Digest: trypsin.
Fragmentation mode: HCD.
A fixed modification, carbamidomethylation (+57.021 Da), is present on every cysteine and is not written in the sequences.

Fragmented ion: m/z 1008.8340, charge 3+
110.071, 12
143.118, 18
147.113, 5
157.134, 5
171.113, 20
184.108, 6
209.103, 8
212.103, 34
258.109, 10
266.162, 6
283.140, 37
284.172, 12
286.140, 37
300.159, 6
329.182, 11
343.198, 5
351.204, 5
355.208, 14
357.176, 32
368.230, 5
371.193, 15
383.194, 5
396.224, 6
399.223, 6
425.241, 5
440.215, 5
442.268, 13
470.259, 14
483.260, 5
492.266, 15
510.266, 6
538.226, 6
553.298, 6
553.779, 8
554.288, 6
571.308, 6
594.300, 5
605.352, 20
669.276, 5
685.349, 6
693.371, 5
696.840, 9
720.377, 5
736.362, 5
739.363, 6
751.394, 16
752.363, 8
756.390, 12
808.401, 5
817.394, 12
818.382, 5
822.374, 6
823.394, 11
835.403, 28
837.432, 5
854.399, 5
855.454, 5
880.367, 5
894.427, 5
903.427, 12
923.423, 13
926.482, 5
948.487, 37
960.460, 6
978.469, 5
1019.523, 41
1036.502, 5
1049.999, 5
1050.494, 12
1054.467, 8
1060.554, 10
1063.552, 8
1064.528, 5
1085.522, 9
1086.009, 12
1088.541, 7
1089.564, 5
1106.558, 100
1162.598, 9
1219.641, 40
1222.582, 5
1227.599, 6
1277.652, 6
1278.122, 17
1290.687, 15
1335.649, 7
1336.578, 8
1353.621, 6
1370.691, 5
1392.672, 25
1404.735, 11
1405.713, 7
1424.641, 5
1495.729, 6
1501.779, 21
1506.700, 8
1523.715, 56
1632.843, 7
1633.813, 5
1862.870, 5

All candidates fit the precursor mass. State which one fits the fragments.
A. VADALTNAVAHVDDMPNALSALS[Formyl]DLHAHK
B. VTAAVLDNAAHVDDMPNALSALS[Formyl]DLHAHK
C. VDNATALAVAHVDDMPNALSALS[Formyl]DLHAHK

A.

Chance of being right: 90%
Annotated peaks:
mz,ion
110.07,immonium H
143.12,a_2
147.11,y_1
171.11,b_2
184.11,int PN-CO
209.10,int AH
212.10,int PN
258.11,int ADA
266.16,y_2-H2O
283.14,int PNA
284.17,y_2
286.14,b_3
329.18,a_4
343.20,int ALSA
355.21,y_3
357.18,b_4
371.19,int ADAL
396.22,int PNAL
442.27,a_5
470.26,b_5
492.27,y_4
510.27,y_9++
553.30,b_6-H2O
553.78,y_10++
571.31,b_6
605.35,y_5
685.35,b_7
696.84,b_14++
720.38,y_6
739.36,b_8-NH3
751.39,y_14++
756.39,b_8
808.40,y_15-NH3++
817.39,y_7-H2O
818.38,y_7-NH3
835.40,y_7
855.45,b_9
894.43,b_18-H2O++
903.43,b_18++
923.42,y_17-NH3++
926.48,b_10
948.49,y_8
1019.52,y_9
1050.00,y_19++
1050.49,y_19++ isotope
1063.55,b_11
1085.52,y_20++
1088.54,y_10-H2O
1106.56,y_10
1219.64,y_11
1227.60,y_23++
1277.65,b_13
1278.12,y_24++
1290.69,y_12
1335.65,b_26++
1392.67,b_14
1404.74,y_13
1495.73,a_15
1501.78,y_14
1506.70,b_15-NH3
1523.72,b_15
1862.87,y_17